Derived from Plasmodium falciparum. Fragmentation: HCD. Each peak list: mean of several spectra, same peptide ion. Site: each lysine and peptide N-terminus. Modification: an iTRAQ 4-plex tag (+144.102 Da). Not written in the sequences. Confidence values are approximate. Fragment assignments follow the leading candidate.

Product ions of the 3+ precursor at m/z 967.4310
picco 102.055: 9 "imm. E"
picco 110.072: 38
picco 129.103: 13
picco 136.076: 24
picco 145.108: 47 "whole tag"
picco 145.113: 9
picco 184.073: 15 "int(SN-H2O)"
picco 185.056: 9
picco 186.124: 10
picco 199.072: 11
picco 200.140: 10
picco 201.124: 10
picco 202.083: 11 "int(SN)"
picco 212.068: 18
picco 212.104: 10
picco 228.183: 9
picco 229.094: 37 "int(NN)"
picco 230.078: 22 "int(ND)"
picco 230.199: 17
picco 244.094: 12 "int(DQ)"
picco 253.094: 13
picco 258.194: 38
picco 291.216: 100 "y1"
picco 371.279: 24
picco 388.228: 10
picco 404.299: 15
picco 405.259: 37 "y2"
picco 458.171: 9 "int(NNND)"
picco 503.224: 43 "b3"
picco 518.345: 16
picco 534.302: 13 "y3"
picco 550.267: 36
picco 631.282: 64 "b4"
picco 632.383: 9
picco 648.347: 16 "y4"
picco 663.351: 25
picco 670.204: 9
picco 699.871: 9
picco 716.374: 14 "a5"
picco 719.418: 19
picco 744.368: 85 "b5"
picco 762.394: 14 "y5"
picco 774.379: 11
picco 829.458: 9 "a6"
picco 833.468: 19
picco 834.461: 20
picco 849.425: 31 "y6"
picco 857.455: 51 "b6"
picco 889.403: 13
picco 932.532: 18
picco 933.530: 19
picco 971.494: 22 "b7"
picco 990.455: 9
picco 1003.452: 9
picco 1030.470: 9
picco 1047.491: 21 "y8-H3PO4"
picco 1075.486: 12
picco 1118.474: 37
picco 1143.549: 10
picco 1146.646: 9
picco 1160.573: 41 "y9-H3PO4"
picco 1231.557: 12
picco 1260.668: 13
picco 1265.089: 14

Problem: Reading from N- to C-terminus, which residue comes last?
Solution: K, that is, lysine.

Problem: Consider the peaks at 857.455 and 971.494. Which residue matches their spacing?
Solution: It works out to 114.039, which fits asparagine (N) (residue mass 114.043).

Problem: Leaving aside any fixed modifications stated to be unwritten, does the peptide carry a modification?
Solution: Yes, the following: phosphorylation on S15.

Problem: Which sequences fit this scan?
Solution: QDDQLLNNNNDDVLS(ph)ESNNENK
ID confidence: 0.90
Competing matches: QDDQLLNNNNDDVLSES(ph)NNENK (prob. 0.05)
These differ only in where the modification sits.

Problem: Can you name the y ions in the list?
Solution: y1, y2, y3, y4, y5 and y6.

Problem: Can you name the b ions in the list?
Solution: b3, b4, b5, b6 and b7.

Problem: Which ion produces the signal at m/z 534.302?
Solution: m/z 534.302: y3, the last 3 residues (ENK), charge 1+.

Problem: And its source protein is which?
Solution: Surface protein P113 (P113, Q8ILP3), residues 710 to 731.